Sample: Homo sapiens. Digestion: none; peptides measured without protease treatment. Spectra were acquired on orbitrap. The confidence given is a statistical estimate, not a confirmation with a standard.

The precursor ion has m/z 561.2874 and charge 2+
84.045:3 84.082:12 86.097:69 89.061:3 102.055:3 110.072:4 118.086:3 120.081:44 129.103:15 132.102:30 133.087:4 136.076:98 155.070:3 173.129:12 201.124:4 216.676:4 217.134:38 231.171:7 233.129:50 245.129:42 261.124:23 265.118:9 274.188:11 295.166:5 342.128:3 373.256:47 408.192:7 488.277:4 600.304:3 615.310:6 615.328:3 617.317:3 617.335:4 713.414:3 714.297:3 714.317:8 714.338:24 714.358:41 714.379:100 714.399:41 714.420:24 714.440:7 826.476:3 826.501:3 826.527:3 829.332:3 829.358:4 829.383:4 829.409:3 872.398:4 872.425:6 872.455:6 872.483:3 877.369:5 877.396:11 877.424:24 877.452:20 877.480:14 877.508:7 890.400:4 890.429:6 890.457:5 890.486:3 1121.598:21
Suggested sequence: FPYPEDVRV
Assignment confidence: very high, 99%
Modified residues: none
Theoretical neutral mass: 1120.5553 Da
Matched intensity: 48%
Source protein: Ciliogenesis and planar polarity effector 1 (CPLANE1, Q9H799)
Protein positions: 1369-1377
Protein's organism: Homo sapiens
Residues the ladder does not order: F1-P2, P4-D6
Labelled peaks: immonium E-H2O at 84.045 | immonium E at 102.055 | y1 at 118.086 | immonium F at 120.081 | immonium Y at 136.076 | a2 at 217.134 | int. PY-CO at 233.129 | b2 at 245.129 | int. PY at 261.124 | y2 at 274.188 | int. PED at 342.128 | y3 at 373.256 | b3 at 408.192 | y5-NH3 at 600.304 | y6 at 714.379